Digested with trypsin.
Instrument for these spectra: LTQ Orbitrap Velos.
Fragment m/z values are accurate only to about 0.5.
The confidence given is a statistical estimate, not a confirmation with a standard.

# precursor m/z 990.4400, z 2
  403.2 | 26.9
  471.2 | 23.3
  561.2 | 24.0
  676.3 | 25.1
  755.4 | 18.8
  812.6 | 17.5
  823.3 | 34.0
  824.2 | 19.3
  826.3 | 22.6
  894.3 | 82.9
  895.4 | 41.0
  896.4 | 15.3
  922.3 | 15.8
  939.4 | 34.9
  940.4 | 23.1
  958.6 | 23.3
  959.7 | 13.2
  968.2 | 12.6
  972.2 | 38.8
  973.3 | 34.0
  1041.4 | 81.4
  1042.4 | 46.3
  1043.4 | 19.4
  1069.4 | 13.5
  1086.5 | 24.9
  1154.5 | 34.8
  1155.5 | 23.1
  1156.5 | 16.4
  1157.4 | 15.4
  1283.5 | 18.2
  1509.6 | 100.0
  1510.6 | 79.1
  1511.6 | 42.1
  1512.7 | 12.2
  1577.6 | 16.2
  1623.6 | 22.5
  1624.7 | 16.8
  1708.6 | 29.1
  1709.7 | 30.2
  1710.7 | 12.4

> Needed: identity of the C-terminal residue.
Arginine, symbol R.

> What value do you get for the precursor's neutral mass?
1978.865 Da, the result of (m/z minus 1.00728) times 2.

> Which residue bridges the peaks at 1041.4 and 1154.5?
The match is leucine or isoleucine (L/I): gap 113.1, residue mass 113.1.

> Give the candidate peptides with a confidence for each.
ADGINPEELFAM[Oxidation]DSAMPR (prob. 99%)

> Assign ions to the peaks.
m/z 403.2: y3 +MPR
m/z 561.2: y5 +SA
m/z 676.3: y6 +D
m/z 823.3: y7 +M[Oxidation]
m/z 894.3: y8 +A
m/z 1041.4: y9 +F
m/z 1154.5: y10 +L
m/z 1283.5: y11 +E
m/z 1509.6: y13 +PE
m/z 755.4: y13(2+)
m/z 1623.6: y14 +N
m/z 812.6: y14(2+)
m/z 471.2: b5
m/z 826.3: b8 +PEE
m/z 939.4: b9 +L
m/z 1086.5: b10 +F
m/z 1577.6: b15
m/z 1708.6: b16 +M
m/z 922.3: b9-17
m/z 1069.4: b10-17
m/z 824.2: y7 iso1
m/z 895.4: y8 iso1
m/z 940.4: b9 iso1
m/z 1042.4: y9 iso1
m/z 1155.5: y10 iso1
m/z 1510.6: y13 iso1
m/z 1624.7: y14 iso1
m/z 1709.7: b16 iso1

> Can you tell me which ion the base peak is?
Identity of m/z 1509.6: y13 - the last 13 residues (PEELFAMDSAMPR), charge 1+.

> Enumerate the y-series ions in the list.
y3, y5, y6, y7, y8, y9, y10, y11, y13 and y14.

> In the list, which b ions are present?
b5, b8, b9, b10, b15 and b16.

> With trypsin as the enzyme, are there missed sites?
The peptide contains none.